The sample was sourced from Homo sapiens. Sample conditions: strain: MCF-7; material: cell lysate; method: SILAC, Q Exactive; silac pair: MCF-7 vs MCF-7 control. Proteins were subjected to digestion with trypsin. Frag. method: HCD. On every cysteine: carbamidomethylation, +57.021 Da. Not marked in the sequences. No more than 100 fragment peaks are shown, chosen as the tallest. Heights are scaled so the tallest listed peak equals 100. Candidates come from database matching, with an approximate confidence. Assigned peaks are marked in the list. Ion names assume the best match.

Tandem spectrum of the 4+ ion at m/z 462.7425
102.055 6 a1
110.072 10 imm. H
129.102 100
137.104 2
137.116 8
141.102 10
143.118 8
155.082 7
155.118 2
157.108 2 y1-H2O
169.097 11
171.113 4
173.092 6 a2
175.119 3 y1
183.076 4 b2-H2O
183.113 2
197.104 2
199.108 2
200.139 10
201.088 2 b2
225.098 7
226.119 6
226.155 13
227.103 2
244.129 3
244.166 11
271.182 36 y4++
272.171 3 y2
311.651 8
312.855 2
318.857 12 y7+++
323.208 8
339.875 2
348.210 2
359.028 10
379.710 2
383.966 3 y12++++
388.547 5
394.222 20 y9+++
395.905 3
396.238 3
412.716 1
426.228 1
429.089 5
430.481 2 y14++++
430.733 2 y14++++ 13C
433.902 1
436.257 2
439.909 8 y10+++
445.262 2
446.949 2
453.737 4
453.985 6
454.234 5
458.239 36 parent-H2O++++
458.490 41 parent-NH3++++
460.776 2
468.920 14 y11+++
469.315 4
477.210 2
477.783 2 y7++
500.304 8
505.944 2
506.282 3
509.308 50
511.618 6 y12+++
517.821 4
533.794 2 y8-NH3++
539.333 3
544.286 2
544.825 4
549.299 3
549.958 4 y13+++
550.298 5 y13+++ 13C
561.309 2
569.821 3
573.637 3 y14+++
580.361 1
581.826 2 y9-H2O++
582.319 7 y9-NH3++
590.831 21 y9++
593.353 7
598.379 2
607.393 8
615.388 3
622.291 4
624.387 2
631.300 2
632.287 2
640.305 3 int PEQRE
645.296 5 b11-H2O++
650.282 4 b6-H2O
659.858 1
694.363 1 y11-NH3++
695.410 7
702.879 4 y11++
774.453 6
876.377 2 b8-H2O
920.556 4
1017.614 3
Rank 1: EADKSHPEQRELRPR
Confidence in the match: 99%
Also possible: none found
Mods: none
Elemental formula: C76H126N28O26
Protein: Na(+)/H(+) exchange regulatory cofactor NHE-RF1 (NHERF1, O14745)
Residues: 139-153
Species: Homo sapiens
Neutral mass: 1846.941 Da